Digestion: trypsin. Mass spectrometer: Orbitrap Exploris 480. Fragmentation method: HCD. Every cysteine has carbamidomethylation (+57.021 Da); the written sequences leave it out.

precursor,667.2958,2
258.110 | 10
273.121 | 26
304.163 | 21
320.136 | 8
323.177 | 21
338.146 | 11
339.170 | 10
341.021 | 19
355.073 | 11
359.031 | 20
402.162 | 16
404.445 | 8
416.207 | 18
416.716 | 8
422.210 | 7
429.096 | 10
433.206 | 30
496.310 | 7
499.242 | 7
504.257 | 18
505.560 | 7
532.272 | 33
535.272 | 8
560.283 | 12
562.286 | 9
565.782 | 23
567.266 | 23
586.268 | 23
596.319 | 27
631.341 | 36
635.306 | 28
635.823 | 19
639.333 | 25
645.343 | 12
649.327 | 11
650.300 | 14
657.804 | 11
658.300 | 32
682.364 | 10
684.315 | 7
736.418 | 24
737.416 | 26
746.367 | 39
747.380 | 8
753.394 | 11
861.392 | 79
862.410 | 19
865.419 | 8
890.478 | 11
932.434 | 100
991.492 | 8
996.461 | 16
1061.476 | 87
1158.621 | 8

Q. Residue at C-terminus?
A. Arginine, R.

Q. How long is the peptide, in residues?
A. Length: 12 residues.

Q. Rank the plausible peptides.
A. SGQEADDVVEER (99%)

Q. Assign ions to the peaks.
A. internal QE 258.11, b3 273.12, y2 304.16, b4 402.16, y3 433.21, y4 532.27, y10-H2O^2+ 586.27, y5 631.34, prec-H2O^2+ 658.30, y6 746.37, y7 861.39, y8 932.43, y9 1061.48

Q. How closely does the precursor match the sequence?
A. theoretical_mz=667.2970; error=-1.7 ppm.

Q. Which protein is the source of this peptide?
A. AMP-binding protein (MXAN_6636, Q1CXX0), residues 506 to 517.